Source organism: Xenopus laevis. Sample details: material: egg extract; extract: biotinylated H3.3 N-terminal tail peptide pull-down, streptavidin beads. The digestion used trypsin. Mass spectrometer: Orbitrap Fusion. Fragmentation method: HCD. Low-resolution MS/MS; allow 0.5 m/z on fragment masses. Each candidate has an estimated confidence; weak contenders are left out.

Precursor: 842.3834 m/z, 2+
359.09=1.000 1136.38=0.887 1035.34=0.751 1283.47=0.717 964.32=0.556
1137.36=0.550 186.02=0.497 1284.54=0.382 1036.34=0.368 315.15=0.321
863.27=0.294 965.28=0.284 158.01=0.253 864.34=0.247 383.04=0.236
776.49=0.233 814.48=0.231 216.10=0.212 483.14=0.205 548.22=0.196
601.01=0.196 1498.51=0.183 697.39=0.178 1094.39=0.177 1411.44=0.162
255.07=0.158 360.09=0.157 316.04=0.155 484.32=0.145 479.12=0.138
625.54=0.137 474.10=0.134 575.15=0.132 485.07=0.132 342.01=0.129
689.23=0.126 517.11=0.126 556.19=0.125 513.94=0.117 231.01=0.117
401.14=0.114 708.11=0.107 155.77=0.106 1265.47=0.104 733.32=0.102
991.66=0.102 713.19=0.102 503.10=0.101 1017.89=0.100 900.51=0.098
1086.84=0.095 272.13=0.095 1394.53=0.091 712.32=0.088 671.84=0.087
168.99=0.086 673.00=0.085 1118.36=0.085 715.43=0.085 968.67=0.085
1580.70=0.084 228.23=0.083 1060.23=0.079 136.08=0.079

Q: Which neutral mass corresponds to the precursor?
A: (m/z − 1.00728) × 2 = 1682.752 Da.

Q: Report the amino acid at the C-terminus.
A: Arginine, R.

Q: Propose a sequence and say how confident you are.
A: NASQFTATSSNTDPSR 99%

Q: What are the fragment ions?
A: {"359.09": "y3", "1136.38": "y11", "1035.34": "y10", "1283.47": "y12", "964.32": "y9", "1137.36": "y11 iso1", "186.02": "b2", "1284.54": "y12 iso1", "1036.34": "y10 iso1", "863.27": "y8", "965.28": "y9 iso1", "158.01": "a2 or y1-17", "383.04": "b4-18", "483.14": "y9^2", "548.22": "b5", "1498.51": "y14", "697.39": "y13-18^2", "1411.44": "y13", "255.07": "b3-18", "360.09": "y3 iso1", "474.10": "y4", "575.15": "y5", "342.01": "y3-17", "689.23": "y6", "401.14": "b4", "1265.47": "y12-18", "1394.53": "y13-17 or a14", "168.99": "b2-17", "1118.36": "y11-18"}

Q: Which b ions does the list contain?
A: b2, b4 and b5.